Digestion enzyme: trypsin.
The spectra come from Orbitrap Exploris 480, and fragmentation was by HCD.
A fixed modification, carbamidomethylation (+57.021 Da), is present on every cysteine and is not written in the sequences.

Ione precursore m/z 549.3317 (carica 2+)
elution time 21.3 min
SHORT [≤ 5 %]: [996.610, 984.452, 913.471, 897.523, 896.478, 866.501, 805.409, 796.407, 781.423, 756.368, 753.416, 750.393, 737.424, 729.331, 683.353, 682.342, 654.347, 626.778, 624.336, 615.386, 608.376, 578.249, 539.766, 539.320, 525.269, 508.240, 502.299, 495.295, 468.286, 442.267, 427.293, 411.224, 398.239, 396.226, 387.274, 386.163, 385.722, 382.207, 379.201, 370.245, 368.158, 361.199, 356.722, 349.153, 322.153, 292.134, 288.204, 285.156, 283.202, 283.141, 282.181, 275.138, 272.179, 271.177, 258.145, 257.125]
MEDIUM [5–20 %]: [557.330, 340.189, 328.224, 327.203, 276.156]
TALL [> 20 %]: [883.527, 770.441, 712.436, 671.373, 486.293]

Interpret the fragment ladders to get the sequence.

Precursor at m/z 549.3317 and 2+, hence neutral mass 1096.649 Da.

The y ions, taken from the C-terminus, build up from water plus a proton (19.018):
y2 276.156: +257.138 = a gap that fits E + K, or R + T (order open)
y4 486.293: +210.137 = a gap that fits L/I + P (order open)
y5 557.330: +71.037 = A
y6 671.373: +114.043 = N
y7 770.441: +99.068 = V
y8 883.527: +113.086 = L/I
y9 996.610: +113.083 = L/I
Mass difference, last y ion to MH+: 101.05 = T

The b ions, taken from the N-terminus, build up from a proton (1.007):
b? 328.224: +327.217 = an unresolved gap
b? 427.293: +99.069 = V

Partial sequence: TLLVNA{210.137}{257.138}. L stands for leucine or isoleucine, which have the same mass.

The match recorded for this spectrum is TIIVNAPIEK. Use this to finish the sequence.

210.137: PI, 210.137 by calculation
257.138: EK, 257.138 by calculation
Total: 1096.649 Da calculated, 1096.649 Da from the precursor.

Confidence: 99%
Peak assignments: 276.156 is y2+, 486.293 is y4+, 557.330 is y5+, 671.373 is y6+, 770.441 is y7+, 385.722 is y7++, 883.527 is y8+, 442.267 is y8++, 996.610 is y9+, 328.224 is b3+, 427.293 is b4+, 258.145 is y2-H2O+, 468.286 is y4-H2O+, 539.320 is y5-H2O+, 654.347 is y6-NH3+, 753.416 is y7-NH3+, 866.501 is y8-NH3+, 282.181 is internal API, 283.141 is internal NAP, 285.156 is internal VNA, 327.203 is internal IVN, 340.189 is internal PIE, 382.207 is internal VNAP, 396.226 is internal NAPI, 398.239 is internal IVNA, 411.224 is internal APIE